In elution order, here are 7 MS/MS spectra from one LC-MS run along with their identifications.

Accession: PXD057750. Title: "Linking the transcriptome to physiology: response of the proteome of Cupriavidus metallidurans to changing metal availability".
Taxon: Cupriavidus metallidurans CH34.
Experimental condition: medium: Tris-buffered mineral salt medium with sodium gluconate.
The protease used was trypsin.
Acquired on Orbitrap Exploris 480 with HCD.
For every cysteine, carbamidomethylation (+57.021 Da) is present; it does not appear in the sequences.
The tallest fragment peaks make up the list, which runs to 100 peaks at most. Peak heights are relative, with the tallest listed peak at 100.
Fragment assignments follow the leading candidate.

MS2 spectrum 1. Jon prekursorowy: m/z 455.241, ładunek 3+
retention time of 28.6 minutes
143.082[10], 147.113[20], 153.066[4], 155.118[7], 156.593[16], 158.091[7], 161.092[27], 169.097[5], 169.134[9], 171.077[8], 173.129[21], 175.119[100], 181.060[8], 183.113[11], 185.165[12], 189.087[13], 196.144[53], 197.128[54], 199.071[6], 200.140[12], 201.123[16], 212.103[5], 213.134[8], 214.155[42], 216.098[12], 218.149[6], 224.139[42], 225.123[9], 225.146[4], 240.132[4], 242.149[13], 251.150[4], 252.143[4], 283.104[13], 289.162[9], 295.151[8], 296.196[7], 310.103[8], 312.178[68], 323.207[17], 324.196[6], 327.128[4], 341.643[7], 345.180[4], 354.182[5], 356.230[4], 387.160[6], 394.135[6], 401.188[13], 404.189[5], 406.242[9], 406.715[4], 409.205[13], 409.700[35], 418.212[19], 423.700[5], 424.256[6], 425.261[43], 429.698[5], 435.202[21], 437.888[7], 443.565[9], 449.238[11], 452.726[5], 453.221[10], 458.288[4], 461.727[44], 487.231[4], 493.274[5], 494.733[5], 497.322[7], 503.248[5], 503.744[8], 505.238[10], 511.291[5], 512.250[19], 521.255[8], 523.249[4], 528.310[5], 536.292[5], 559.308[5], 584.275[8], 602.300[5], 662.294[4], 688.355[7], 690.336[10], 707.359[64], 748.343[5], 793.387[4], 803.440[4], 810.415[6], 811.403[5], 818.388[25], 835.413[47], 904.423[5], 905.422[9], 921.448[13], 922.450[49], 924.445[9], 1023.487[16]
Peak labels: y1 +R at 175.119, y2 +H at 312.178, y2^2 at 156.593, y3 +I at 425.261, y3^2 at 213.134, b2 +[Gln->pyro-Glu]-QL at 225.123, y1-NH3 at 158.091, y2-NH3 at 295.151, y4-NH3 at 536.292, y6-NH3 at 707.359, y6-NH3^2 at 354.182, y7-NH3 at 835.413, y7-NH3^2 at 418.212, y8-NH3 at 922.450, y8-NH3^2 at 461.727, y9-NH3 at 1023.487, y9-NH3^2 at 512.250, b8-H2O at 793.387, b9-H2O at 921.448, a2 at 197.128, a3 at 296.196, p-H2O^3 at 449.238, int TS-CO at 161.092, int TS-H2O at 171.077, int VT-CO at 173.129, int VT-H2O at 183.113, int TS at 189.087, int VT at 201.123, int QI-CO at 214.155, int SQ at 216.098, int QI at 242.149, int IH at 251.150, int SQNG at 387.160
Peptide: [Gln->pyro-Glu]-QLVTSQNGQIHR [confident, 98%]
Mods: cyclisation to pyroglutamate on the N-terminus; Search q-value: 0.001; Order taken from the database: Q1-L2, V3-Q9

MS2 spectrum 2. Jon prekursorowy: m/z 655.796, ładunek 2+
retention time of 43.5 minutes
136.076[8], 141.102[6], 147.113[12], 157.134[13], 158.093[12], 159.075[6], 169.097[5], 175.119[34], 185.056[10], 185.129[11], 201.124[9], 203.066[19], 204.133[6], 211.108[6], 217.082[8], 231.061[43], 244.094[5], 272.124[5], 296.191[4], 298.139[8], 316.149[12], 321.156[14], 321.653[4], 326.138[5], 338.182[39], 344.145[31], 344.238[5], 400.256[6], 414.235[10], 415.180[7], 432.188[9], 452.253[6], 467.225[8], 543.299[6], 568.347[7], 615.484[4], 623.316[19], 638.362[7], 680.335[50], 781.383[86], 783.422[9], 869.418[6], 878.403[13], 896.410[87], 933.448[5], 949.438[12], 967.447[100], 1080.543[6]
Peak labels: y1 +R at 175.119, y2 +Y at 338.182, y3 +E at 467.225, y5 +GV at 623.316, y6 +G at 680.335, y7 +T at 781.383, y8 +D at 896.410, y9 +A at 967.447, b2 +DD at 231.061, b3 +I at 344.145, b4 +A at 415.180, y1-NH3 at 158.093, y2-NH3 at 321.156, y8-H2O at 878.403, y9-H2O at 949.438, b3-H2O at 326.138, a2 at 203.066, a3 at 316.149, int IA-CO at 157.134, int TG at 159.075, int IA at 185.129, int DT at 217.082, Y immonium at 136.076
Peptide: DDIADTGGVEYR [confident, 99%]
Mods: none; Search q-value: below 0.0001; Order taken from the database: G8-V9

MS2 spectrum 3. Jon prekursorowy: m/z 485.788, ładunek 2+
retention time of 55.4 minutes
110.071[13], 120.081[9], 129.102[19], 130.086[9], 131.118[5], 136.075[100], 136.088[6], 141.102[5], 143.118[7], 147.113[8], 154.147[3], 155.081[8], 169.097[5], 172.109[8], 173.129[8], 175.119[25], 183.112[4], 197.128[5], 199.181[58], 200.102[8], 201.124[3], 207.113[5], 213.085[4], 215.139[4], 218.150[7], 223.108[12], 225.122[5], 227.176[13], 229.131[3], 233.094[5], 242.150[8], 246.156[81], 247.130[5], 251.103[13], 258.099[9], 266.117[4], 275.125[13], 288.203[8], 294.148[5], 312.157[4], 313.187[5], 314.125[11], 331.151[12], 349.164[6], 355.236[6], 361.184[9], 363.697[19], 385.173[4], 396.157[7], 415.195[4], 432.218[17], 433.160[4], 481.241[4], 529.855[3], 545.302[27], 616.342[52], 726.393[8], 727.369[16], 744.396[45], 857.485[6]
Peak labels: y1 +R at 175.119, y2 +A at 246.156, y3 +D at 361.184, y4 +A at 432.218, y5 +L at 545.302, y6 +A at 616.342, y7 +Q at 744.396, y8 +L at 857.485, b2 +LL at 227.176, b3 +Q at 355.236, y2-NH3 at 229.131, y4-NH3 at 415.195, y7-H2O at 726.393, y7-NH3 at 727.369, y7-H2O^2 at 363.697, a2 at 199.181, int QA-CO at 172.109, int QA at 200.102, int LQ at 242.150, int LQA at 313.187
Peptide: LLQALADAR [confident, 99%]
Mods: none; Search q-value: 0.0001; Order taken from the database: none

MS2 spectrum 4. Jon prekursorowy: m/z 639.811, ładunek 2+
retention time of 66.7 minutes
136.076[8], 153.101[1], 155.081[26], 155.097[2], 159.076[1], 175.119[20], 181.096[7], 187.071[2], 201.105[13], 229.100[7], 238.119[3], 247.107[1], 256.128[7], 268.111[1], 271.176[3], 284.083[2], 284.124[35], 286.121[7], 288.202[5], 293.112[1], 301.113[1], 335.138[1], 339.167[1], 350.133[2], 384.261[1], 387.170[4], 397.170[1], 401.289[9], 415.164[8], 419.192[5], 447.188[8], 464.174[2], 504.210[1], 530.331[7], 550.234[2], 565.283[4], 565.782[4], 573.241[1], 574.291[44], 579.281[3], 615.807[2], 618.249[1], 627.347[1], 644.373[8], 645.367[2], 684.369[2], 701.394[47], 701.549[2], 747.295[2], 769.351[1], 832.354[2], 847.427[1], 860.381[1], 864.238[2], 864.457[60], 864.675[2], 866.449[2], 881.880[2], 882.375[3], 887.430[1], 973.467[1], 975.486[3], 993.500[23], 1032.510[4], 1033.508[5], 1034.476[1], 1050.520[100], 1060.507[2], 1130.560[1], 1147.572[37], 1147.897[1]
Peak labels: y1 +R at 175.119, y2 +L at 288.202, y3 +L at 401.289, y4 +E at 530.331, y5 +N at 644.373, y6 +G at 701.394, y7 +Y at 864.457, y8 +E at 993.500, y9 +G at 1050.520, y10 +P at 1147.572, y10^2 at 574.291, b2 +MP at 229.100, b3 +G at 286.121, b4 +E at 415.164, y2-NH3 at 271.176, y3-NH3 at 384.261, y5-NH3 at 627.347, y6-NH3 at 684.369, y7-NH3 at 847.427, y8-H2O at 975.486, y9-H2O at 1032.510, y10-H2O^2 at 565.283, y10-NH3^2 at 565.782, b3-H2O at 268.111, a2 at 201.105, a4 at 387.170, int PG at 155.081, int GE-CO at 159.076, int GE at 187.071, int PGE at 284.124, int EY at 293.112, int GNE at 301.113, int YGN at 335.138, int GEY at 350.133, int PGEY at 447.188, int EYGN at 464.174, int PGEYG at 504.210, int PGEYGN at 618.249, Y immonium at 136.076
Peptide: MPGEYGNELLR [confident, 99%]
Mods: none; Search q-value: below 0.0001; Order taken from the database: none

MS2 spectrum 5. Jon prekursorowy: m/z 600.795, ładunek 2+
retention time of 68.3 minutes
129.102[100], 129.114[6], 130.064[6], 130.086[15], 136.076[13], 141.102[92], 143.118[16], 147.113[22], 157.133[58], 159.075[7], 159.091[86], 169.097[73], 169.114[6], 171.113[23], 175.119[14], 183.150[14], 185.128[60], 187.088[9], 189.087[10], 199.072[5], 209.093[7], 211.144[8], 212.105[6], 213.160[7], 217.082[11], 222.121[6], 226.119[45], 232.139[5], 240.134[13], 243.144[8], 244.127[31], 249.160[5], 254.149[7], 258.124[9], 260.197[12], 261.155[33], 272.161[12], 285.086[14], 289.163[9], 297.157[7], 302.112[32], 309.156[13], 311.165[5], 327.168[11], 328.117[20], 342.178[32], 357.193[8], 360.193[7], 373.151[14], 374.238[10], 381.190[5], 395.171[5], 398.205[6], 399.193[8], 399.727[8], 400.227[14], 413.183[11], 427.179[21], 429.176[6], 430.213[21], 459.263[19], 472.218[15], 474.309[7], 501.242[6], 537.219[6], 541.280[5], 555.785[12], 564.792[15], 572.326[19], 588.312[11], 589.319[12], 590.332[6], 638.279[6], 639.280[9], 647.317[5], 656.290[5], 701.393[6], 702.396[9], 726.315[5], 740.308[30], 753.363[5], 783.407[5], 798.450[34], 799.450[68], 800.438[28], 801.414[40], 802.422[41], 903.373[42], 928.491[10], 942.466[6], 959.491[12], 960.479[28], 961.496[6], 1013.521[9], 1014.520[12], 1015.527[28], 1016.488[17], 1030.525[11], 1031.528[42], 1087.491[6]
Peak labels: y1 +R at 175.119, y2 +G at 232.139, y7 at 740.308, y8 +Y at 903.373, y10 +AI at 1087.491, b2 +IA at 185.128, a2 at 157.133, R immonium at 129.114, Y immonium at 136.076
Peptide: IAIYGCSGFGR [fairly confident, 90%]
Mods: only the fixed ones; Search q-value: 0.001; Order taken from the database: G5-F9
Further peaks fit a co-eluting peptide: ALSEPLEGLGGR (2+, m/z 599.82): b3 at 272.161, y3 at 289.163, y5 at 459.263, y7 at 701.393, y10 at 1014.520

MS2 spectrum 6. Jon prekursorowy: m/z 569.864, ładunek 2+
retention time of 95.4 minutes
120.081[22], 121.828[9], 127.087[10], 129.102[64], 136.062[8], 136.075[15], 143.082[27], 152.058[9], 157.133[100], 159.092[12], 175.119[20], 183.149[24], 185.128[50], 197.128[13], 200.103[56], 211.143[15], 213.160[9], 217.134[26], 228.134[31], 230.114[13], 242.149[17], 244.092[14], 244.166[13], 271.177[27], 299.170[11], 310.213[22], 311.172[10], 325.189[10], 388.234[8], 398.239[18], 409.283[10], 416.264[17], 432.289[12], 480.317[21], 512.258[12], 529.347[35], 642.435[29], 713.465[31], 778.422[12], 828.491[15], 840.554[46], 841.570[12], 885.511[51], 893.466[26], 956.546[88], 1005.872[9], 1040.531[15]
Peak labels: y8 at 840.554, b2 +AA at 143.082, b3 +G at 200.103, b4 +V at 299.170, y1-H2O at 129.102, a4 at 271.177
Peptide: AAGVPIVVAITK [fairly confident, 90%]
Mods: none; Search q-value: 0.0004; Order taken from the database: P5-K12
Further peaks fit a co-eluting peptide: ALAGDALLAAVR (2+, m/z 570.84): y1 at 175.119, b2 at 185.128, y4 at 416.264, y5 at 529.347, y7 at 713.465, y8 at 828.491, y9 at 885.511, y10 at 956.546

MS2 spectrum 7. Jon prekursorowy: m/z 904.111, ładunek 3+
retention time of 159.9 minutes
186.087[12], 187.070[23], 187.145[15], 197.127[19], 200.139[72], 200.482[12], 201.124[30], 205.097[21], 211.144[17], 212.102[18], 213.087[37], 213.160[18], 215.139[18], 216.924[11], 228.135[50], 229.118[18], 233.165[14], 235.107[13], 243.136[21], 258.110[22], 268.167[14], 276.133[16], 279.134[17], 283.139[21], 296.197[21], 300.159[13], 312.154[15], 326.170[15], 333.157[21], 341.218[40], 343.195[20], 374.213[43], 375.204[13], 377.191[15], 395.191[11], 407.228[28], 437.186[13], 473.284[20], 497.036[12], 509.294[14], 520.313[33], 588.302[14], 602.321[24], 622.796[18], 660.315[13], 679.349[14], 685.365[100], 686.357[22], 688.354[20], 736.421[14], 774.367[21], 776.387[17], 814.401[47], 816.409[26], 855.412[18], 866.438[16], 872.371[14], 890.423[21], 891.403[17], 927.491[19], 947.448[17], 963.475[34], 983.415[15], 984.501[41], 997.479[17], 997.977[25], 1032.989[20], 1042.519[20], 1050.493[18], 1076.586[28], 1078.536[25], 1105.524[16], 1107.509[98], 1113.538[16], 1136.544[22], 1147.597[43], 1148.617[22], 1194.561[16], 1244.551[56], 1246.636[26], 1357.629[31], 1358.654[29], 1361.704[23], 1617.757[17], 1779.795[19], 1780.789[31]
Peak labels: y3 +AQR at 374.213, y5 +LD at 602.321, y7 +GD at 774.367, y9 +FE at 1050.493, y10 +G at 1107.509, y11 +H at 1244.551, y11^2 at 622.796, y12 +L at 1357.629, y15 +YCV at 1779.795, y15^2 at 890.423, y18^2 +ATI at 1032.989, b19^2 at 997.479, b19^2 isotope at 997.977, y15 isotope at 1780.789
Peptide: ALEGAGFATIYCVLHGFEGDLDAQR [fairly confident, 90%]
Mods: only the fixed ones; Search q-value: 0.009; Order taken from the database: A1-F7, A8-I10, Y11-V13, F17-E18, L21-D22, A23-R25
Further peaks fit a co-eluting peptide: NLIPFLDM[Oxidation]AYQGFAEGIEPDGAAVR (3+, m/z 904.11): b2 at 228.135, b3 at 341.218, y5 at 473.284, y7 at 685.365, y8 at 814.401, y9 at 927.491, y10 at 984.501